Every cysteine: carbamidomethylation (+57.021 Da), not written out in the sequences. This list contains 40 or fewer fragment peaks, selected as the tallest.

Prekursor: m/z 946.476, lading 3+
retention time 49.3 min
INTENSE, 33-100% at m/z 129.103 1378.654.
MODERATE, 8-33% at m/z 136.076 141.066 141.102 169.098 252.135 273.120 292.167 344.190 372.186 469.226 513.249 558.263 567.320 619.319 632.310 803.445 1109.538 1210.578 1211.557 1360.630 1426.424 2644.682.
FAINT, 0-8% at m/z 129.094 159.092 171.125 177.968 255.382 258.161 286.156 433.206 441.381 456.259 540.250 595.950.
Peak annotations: 129.10 is y1-H2O | 136.08 is imm. Y | 141.07 is b2-H2O | 141.10 is internal PA-CO | 159.09 is imm. W | 169.10 is internal PA | 258.16 is internal VW-CO | 273.12 is b3 | 286.16 is internal VW | 292.17 is internal YK | 344.19 is a4 | 372.19 is b4 | 433.21 is internal PATY | 456.26 is internal VWVA | 540.25 is b5-H2O | 558.26 is b5 | 567.32 is y4 | 632.31 is y10-H2O++ | 1210.58 is y9 | 1360.63 is y11-H2O | 1378.65 is y11
Sequence: GTNVWVALYKNNVPATYTYDEYKK (90%)
Modifications: none
Molecular formula: C132H193N31O39
Matched intensity: 74%
Precursor neutral mass: 2836.406 Da

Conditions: The origin of the sample is Homo sapiens. Proteolytic enzyme: trypsin. Fragmentation: HCD.